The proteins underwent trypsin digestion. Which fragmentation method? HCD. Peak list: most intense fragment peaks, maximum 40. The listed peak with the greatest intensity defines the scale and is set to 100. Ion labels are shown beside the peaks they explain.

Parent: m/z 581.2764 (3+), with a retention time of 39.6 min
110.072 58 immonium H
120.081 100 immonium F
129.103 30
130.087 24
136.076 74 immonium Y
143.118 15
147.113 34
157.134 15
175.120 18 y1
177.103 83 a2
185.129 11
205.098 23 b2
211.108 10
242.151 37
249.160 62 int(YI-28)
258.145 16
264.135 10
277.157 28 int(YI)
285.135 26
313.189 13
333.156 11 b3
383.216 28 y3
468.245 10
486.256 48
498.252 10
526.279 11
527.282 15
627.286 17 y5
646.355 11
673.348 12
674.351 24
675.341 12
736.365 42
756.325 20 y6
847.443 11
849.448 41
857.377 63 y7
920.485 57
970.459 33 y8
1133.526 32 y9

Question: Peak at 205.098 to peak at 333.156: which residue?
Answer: The peaks are 128.058 apart, matching glutamine (Q) with residue mass 128.059.

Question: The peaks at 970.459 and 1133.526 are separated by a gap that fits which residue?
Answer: It works out to 163.067, which fits tyrosine (Y) (residue mass 163.063).

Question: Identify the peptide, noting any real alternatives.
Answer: GFQYIYLTEEDHAR [99%]
Another precursor seems to contribute: AGIALNDNFVK, charge 2, m/z 581.32; its peaks: 147.113 -> y1 | 242.151 -> b3 | 313.189 -> b4 | 736.365 -> y6 | 849.448 -> y7 | 920.485 -> y8